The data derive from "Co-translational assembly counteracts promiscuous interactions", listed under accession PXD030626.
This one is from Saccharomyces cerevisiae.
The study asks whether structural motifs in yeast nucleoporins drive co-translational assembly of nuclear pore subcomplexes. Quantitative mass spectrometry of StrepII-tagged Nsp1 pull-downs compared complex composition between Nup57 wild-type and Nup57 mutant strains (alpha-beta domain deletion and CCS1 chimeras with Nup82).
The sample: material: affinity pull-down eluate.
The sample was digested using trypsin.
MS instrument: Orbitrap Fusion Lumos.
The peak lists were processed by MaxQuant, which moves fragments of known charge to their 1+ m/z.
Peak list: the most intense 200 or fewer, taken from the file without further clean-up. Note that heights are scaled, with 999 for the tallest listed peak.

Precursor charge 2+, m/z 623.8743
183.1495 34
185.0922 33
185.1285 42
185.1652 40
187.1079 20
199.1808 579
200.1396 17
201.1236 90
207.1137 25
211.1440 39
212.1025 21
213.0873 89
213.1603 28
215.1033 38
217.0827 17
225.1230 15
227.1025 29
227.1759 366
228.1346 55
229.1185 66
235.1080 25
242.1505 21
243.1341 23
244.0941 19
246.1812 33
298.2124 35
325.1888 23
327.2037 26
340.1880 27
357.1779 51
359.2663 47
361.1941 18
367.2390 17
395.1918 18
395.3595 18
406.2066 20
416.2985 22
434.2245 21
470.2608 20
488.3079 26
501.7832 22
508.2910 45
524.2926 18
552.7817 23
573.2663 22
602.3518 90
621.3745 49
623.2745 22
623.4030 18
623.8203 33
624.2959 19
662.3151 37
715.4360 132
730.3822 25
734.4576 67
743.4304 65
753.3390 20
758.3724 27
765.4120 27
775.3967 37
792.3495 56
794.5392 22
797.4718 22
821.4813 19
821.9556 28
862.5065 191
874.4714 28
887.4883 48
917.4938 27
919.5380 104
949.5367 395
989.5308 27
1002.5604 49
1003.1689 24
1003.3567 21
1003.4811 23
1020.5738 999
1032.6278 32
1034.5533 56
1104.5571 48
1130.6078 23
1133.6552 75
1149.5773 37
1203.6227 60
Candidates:
* LLASFLNELVK: very strong
Modifications: none; Molecular formula: C59H99N13O16; Calculated monoisotopic mass: 1245.7333 Da; Mass error: +0.6 ppm; Cleavages seen: 9 of 10; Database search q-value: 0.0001; Protein match: Conserved oligomeric Golgi complex subunit 4 (COG4, Q06096); Location: 500-510; Observed mass: 1245.734 Da
Fragment assignments: [(185.1285, "int. LA"), (185.1652, "int. LV-CO"), (199.1808, "a2"), (200.1396, "int. LN-CO"), (207.1137, "int. SF-CO"), (213.1603, "int. LV"), (225.1230, "int. EL-H2O"), (227.1759, "b2"), (228.1346, "int. LN"), (235.1080, "int. SF"), (243.1341, "int. EL"), (244.0941, "int. NE"), (246.1812, "y2"), (298.2124, "b3"), (357.1779, "int. LNE"), (359.2663, "y3"), (367.2390, "b4-H2O"), (470.2608, "int. LNEL"), (488.3079, "y4"), (501.7832, "y9-H2O^2"), (602.3518, "y5"), (715.4360, "y6"), (862.5065, "y7"), (949.5367, "y8"), (1002.5604, "y9-H2O"), (1020.5738, "y9"), (1133.6552, "y10")]